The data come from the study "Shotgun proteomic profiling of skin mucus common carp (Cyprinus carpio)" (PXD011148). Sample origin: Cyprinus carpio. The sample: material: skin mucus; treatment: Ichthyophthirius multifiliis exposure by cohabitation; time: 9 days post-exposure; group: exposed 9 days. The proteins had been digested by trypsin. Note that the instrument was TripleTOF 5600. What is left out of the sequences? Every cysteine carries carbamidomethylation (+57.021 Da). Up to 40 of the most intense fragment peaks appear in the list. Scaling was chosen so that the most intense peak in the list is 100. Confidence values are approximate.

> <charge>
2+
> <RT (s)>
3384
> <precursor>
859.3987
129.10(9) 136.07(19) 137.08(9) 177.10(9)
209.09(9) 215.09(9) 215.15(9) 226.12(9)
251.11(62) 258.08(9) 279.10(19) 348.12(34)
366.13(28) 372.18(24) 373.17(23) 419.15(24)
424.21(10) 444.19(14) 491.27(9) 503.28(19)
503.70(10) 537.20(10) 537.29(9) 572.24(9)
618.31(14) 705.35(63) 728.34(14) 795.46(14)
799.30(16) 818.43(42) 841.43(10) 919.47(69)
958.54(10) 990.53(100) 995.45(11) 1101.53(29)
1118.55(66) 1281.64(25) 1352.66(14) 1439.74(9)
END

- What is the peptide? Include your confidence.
  DYSAYQATISDLQDK 99%

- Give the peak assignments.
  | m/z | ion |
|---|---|
| 503.28 | y4 |
| 618.31 | y5 |
| 705.35 | y6 |
| 818.43 | y7 |
| 919.47 | y8 |
| 990.53 | y9 |
| 1118.55 | y10 |
| 1281.64 | y11 |
| 1352.66 | y12 |
| 279.10 | b2 |
| 366.13 | b3 |
| 129.10 | y1-18 |
| 372.18 | y3-18 |
| 373.17 | y3-17 |
| 1101.53 | y10-17 |
| 348.12 | b3-18 |
| 419.15 | b4-18 |
| 995.45 | b9-18 |
| 251.11 | a2 |
| 136.07 | Y immonium |